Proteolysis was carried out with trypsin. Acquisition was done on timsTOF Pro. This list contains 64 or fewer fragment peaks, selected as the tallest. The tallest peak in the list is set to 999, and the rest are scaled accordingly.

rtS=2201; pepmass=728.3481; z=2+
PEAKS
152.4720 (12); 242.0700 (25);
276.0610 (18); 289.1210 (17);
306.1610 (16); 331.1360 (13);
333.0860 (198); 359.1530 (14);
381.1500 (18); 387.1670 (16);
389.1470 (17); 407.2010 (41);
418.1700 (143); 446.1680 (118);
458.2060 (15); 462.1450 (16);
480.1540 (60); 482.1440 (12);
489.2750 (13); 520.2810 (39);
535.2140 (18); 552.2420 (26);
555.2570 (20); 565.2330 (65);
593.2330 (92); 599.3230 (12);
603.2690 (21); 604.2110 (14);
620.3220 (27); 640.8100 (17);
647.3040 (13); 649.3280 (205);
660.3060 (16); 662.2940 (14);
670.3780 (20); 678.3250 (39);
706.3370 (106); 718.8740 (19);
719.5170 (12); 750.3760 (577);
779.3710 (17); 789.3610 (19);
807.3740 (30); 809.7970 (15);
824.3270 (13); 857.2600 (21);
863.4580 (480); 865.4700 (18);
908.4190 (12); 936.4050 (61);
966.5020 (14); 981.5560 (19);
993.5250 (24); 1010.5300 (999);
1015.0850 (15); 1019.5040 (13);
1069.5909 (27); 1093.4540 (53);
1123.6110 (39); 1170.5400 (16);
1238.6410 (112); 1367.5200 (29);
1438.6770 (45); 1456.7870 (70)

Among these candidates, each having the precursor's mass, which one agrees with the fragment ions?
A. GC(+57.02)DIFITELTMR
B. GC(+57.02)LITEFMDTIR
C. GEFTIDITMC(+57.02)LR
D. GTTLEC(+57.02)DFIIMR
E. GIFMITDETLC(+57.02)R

A, i.e. GC(+57.02)DIFITELTMR. Matched b and y fragment ions: 14 for A, 1 for B, 1 for C, 3 for D and 1 for E.

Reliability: 99%
Interpreted peaks:
y2+ +MR	306.16
y3+ +T	407.20
y4+ +L	520.28
y5+ +E	649.33
y6+ +T	750.38
y7+ +I	863.46
y8+ +F	1010.53
y9+ +I	1123.61
y10+ +D	1238.64
b3+ +GC(+57.02)D	333.09
b4+ +I	446.17
b5+ +F	593.23
b7+ +IT	807.37
b8+ +E	936.41
b7-H2O+	789.36
a4+	418.17
a7+	779.37
internal C(+57.02)D	276.06
internal C(+57.02)DI	389.15